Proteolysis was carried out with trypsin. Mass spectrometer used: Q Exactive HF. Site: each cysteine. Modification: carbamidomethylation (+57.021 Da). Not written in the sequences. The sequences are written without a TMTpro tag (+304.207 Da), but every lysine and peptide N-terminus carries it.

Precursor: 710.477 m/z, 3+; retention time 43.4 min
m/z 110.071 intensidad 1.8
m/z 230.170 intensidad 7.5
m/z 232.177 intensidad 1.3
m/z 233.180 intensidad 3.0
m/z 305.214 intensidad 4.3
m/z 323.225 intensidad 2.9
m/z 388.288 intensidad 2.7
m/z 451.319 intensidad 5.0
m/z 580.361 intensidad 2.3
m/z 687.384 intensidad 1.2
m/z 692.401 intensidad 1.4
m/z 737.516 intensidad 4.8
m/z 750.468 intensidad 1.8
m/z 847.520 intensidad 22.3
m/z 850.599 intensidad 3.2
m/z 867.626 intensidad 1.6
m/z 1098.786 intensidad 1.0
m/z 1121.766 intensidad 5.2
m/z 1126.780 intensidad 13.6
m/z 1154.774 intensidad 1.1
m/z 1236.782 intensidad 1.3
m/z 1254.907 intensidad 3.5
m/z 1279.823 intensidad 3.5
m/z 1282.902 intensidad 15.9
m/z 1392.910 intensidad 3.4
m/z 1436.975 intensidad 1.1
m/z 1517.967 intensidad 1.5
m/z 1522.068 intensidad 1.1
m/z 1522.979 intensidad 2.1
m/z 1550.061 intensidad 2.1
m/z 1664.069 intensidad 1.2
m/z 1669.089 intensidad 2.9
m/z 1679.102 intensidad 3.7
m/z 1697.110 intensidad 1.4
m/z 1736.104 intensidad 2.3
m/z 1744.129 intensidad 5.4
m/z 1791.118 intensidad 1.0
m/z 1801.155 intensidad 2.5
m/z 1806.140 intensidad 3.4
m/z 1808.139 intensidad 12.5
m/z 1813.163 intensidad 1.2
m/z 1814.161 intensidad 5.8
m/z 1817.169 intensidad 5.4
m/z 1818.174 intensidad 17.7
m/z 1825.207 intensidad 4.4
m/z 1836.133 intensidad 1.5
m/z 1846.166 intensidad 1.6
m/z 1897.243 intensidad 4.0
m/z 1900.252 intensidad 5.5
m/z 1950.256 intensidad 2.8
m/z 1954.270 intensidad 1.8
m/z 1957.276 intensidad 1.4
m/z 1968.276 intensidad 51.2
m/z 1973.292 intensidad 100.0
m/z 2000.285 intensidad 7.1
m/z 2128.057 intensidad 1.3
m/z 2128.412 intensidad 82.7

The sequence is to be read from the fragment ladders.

Taking the precursor at m/z 710.477 with its charge of 3+, we get a neutral mass of 2128.409 Da.

For the y series, read from the C-terminus and start from water plus a proton (19.018):
y1 451.319: +432.301 = K(+304.21)
y2 580.361: +129.042 = E
y4 750.468: +170.107 = a gap (could be A + V, or G + L/I, in either order)
y5 847.520: +97.052 = P
y6 1279.823: +432.303 = K(+304.21)
y7 1392.910: +113.087 = L/I
Remaining mass between the last y ion and MH+: 736.51 = K(+304.21) with the terminal +304.21

b ladder (N-terminus first), start = proton (1.007):
b1 737.516: +736.509 = K(+304.21) with the terminal +304.21
b2 850.599: +113.083 = L/I
b3 1282.902: +432.303 = K(+304.21)
b5 1436.975: +154.073 = a gap (could be G + P, in either order)
b6 1550.061: +113.086 = L/I
b7 1679.102: +129.041 = E
The gap from the last b ion to the whole peptide (MH+, less water) is 432.30, which corresponds to K(+304.21)

Across the two ladders, b 1436.975 to the complement of y 750.468: 57.02 = G

Match = KLKPGLEK, mass (calc.) = 2128.409 Da. Note that the steps do not separate L from I.

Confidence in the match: secure, 99%
Ion assignments: 451.319 = y1 | 580.361 = y2 | 750.468 = y4 | 847.520 = y5 | 1279.823 = y6 | 1392.910 = y7 | 737.516 = b1 | 850.599 = b2 | 1282.902 = b3 | 1436.975 = b5 | 1550.061 = b6 | 1679.102 = b7 | 1254.907 = a3 | 1522.068 = a6 | 305.214 = intact tag